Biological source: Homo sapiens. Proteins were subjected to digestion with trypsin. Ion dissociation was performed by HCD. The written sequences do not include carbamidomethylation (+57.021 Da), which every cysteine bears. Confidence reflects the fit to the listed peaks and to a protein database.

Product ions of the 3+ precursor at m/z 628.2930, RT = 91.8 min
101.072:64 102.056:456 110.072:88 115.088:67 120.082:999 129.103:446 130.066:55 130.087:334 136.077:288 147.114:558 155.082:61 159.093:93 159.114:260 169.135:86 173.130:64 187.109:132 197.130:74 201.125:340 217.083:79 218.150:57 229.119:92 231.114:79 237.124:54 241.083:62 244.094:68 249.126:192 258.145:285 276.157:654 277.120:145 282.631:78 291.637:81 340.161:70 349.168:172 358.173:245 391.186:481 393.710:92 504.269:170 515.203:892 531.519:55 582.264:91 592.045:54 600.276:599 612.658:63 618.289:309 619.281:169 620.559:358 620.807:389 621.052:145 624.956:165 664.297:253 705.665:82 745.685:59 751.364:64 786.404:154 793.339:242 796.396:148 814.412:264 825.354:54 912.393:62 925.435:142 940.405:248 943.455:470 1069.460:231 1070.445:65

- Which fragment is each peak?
  120.082 -> F immonium | 276.157 -> y2+ | 600.276 -> b6-H2O+ | 147.114 -> y1+ | 391.186 -> y3+ | 943.455 -> b9+ | 102.056 -> a1+ | 129.103 -> y1-H2O+ | 201.125 -> int VE-CO | 130.087 -> y1-NH3+ | 618.289 -> b6+ | 258.145 -> y2-H2O+ | 814.412 -> b8+ | 664.297 -> y5+ | 940.405 -> y7+ | 358.173 -> b7++ | 793.339 -> y6+ | 1069.460 -> y8+ | 249.126 -> int EF-CO | 349.168 -> b7-H2O++ | 504.269 -> y4+ | 796.396 -> b8-H2O+ | 277.120 -> int EF | 925.435 -> b9-H2O+ | 229.119 -> int VE | 169.135 -> int PV-CO | 197.130 -> int PV

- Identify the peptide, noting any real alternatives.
  EASRSSPVEFECIN(+0.98)EK
Estimated probability: 99%